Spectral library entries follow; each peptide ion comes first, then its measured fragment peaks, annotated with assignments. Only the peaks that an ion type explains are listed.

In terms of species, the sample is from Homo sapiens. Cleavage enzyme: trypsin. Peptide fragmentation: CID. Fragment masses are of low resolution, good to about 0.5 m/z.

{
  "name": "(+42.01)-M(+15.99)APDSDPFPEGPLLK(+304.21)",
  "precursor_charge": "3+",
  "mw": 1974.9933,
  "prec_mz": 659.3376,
  "peakList": [[261.07,887,"b2"],[387.75,891,"y4++"],[451.29,10000,"y1"],[452.26,1902,"y1 isotope"],[529.31,2024,"y7++"],[564.34,2612,"y2"],[565.25,610,"y2 isotope"],[573.33,632,"b10++"],[641.44,8389,"b12-H2O++"],[650.31,1952,"b12++"],[763.32,2072,"b14++"],[858.83,2861,"y13++"],[894.43,2323,"y14++"],[919.28,559,"b8"]]
}
Probability: 99%